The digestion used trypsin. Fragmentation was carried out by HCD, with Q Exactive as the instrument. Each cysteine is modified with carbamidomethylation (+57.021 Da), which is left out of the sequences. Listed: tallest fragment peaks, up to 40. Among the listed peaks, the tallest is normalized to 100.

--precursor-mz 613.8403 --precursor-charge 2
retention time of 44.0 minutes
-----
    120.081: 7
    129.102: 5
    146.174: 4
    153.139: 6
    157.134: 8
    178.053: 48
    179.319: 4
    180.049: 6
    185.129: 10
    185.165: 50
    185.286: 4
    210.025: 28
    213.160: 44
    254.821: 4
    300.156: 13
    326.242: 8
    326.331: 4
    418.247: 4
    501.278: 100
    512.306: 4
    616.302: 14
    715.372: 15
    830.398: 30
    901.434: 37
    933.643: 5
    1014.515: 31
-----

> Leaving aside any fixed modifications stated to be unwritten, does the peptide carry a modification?
No, nothing to report.

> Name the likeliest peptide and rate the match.
LVIADVDPATGR, probability 99%

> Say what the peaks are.
y5	501.278
y6	616.302
y7	715.372
y8	830.398
y9	901.434
y10	1014.515
b2	213.160
b3	326.242
b5	512.306
a2	185.165
internal-IA-CO	157.134
internal-IA	185.129
internal-IAD	300.156

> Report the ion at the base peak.
m/z 501.278 represents y5, namely the last 5 residues (PATGR), charge 1+.